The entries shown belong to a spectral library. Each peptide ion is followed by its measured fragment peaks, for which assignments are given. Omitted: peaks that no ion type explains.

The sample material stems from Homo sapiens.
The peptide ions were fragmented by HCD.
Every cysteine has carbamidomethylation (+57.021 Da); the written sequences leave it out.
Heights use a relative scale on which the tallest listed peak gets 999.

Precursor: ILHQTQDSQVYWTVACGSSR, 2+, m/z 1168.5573
110.071 964 immonium H
175.119 258 y1
201.123 74 int(TV)
251.150 85 int(LH)
262.152 66 y2
266.124 465 int(HQ)
346.223 139 b3-H2O
364.233 999 b3
406.204 206 y4
492.292 307 b4
566.235 283 y5
593.335 164 b5
637.271 679 y6
721.399 61 b6
736.335 199 y7
836.418 147 b7
837.388 451 y8
1023.469 409 y9
1046.482 71 y18-H2O^2
1046.969 194 y18-NH3^2
1051.512 182 b9
1055.457 420 y18^2
1150.571 212 b10
1160.036 192 precursor-NH3^2
1186.531 583 y10
1285.585 169 y11
1313.662 62 b11
1314.659 76 b11+i
1500.684 245 y13
1615.721 124 y14
1616.715 218 y14+i
1743.751 163 y15
1844.829 351 y16
1972.867 72 y17
Reliability: 0.99

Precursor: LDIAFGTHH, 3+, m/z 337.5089
110.073 178 immonium H
120.082 427 immonium F
156.078 266 y1
157.135 145 int(IA-CO)
185.130 65 int(IA)
191.119 116 int(AF-CO)
201.125 999 a2
219.115 13 int(AF)
229.120 295 b2
239.115 22 int(TH)
275.127 229 y2-H2O
278.127 18 int(GTH-H2O)
293.139 47 y2
296.138 122 int(GTH)
299.643 14 y5^2
300.158 77 int(DIA)
342.204 65 b3
394.187 41 y3
413.241 18 b4
433.199 70 y4-H2O
443.206 69 int(FGTH)
451.209 178 y4
580.268 50 y5-H2O
598.282 151 y5
651.307 23 y6-H2O
669.315 208 y6
Reliability: 0.99

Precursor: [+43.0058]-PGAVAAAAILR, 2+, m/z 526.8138
112.087 93 immonium R-NH3
113.071 185 a1
141.066 200 b1
143.118 240 int(AV-CO)
158.093 100 y1-NH3
171.113 111 int(AV)
175.119 642 y1
198.088 999 b2
214.118 42 int(AAA)
228.134 168 int(GAV)
241.129 265 a3
242.150 87 int(AVA)
269.124 959 b3
271.176 84 y2-NH3
285.155 90 int(AAAA)
288.203 117 y2
368.195 195 b4
439.230 88 b5
472.321 89 y4
543.365 175 y5
614.401 336 y6
685.436 925 y7
784.505 572 y8
912.567 175 y10
Reliability: 0.99

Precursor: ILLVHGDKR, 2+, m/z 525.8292
110.073 74 immonium H
175.120 214 y1
185.166 36 int(LV-CO)
199.182 287 a2
213.162 24 int(LV)
227.178 441 b2
237.138 30 int(VH)
286.191 23 y2-NH3
303.217 999 y2
306.666 30 y5^2
310.117 114 int(HGD)
340.262 185 b3
409.186 26 int(VHGD)
475.263 146 y4
612.327 352 y5
711.395 243 y6
748.439 42 b7
824.481 197 y7
Reliability: 0.99